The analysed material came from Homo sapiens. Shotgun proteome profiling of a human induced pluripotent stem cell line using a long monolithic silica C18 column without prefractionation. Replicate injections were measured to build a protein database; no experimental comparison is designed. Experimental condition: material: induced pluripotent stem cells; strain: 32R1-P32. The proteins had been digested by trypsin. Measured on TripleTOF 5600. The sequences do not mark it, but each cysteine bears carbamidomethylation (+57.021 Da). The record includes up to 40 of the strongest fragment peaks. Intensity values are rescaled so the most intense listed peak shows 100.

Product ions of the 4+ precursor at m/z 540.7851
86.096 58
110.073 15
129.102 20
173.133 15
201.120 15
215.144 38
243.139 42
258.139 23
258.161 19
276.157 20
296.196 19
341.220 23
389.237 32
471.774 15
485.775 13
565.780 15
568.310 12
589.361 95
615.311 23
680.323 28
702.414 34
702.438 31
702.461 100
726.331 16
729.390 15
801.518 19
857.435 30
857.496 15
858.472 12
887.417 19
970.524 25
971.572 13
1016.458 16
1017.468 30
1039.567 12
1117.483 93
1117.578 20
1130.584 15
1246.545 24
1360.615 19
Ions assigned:
y2 +EK 276.157
y3 +L 389.237
y5 +SL 589.361
y6 +L 702.438
y7 +V 801.518
b7 857.435
b8 +I 970.524
b9^2+ +C 565.780
b11^2+ +ND 680.323
y1-H2O 129.102
immonium L/I 86.096
Leading candidate: IETELRDICNDVLSLLEK
Confidence: 0.90
Runners-up: -
Modifications: only the fixed ones
Formula: C92H158N24O33S
Calculated monoisotopic mass: 2159.1144 Da
Backbone bonds with an ion: 8 of 17
Species: Homo sapiens
Precursor neutral mass: 2159.111 Da
Order not shown by the fragments: I1-D7, N10-D11, S14-L15, E17-K18